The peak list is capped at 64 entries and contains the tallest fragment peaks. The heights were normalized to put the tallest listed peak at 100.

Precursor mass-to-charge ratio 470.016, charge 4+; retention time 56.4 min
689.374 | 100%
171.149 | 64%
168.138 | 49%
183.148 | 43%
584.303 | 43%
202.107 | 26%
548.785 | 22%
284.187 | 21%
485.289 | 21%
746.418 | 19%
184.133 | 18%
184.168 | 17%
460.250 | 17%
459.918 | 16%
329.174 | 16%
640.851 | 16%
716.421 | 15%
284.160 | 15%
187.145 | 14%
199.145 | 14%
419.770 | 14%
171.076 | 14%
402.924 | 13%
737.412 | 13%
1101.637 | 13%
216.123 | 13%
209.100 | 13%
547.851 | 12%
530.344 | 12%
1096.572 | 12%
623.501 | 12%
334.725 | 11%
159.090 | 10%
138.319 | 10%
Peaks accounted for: none made
Leading candidate: unassigned
Neutral mass: 1876.035 Da

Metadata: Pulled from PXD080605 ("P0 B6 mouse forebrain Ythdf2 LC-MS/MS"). Sample conditions: organism: Mus musculus; strain: C57BL/6; material: forebrain; time: postnatal day 0; genotype: wild type; treatment: IgG control pull-down; extract: co-immunoprecipitation, in-gel digest. The digestion used trypsin. Spectra were acquired by HCD fragmentation; the instrument was Q Exactive Plus.